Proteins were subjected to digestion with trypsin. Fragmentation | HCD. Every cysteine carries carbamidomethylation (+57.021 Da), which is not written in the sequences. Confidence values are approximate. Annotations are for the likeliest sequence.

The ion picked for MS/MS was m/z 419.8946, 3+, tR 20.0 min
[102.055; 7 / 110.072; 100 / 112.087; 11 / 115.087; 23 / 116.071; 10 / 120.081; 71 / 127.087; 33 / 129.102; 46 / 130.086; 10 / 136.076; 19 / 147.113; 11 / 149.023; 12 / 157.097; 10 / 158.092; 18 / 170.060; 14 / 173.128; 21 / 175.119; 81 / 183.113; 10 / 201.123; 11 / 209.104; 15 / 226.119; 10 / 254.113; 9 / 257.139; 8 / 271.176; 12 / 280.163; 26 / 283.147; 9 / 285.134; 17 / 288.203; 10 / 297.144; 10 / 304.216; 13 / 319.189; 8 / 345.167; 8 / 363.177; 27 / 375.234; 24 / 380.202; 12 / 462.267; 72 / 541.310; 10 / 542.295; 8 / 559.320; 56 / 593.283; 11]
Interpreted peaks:
| m/z | ion |
|---|---|
| 175.119 | y1 |
| 288.203 | y2 |
| 375.234 | y3 |
| 462.267 | y4 |
| 559.320 | y5 |
| 280.163 | y5^2 |
| 380.202 | b3 |
| 158.092 | y1-17 |
| 271.176 | y2-17 |
| 541.310 | y5-18 |
| 542.295 | y5-17 |
| 226.119 | b2-17 |
| 363.177 | b3-17 |
| 173.128 | internal SL-28 |
| 183.113 | internal SL-18 |
| 201.123 | internal SL |
| 209.104 | internal AH |
| 257.139 | internal HF-28 |
| 285.134 | internal HF |
| 110.072 | Imm-H |
| 112.087 | Imm-R-17 |
| 120.081 | Imm-F |
Interpretation: K(carb)AHFTAPSSLR
Match probability: 40%
Other contenders: (carb)-KAHFTAPSSLR (confidence 25%); none of these (confidence 35%)
The peaks do not settle the modification site.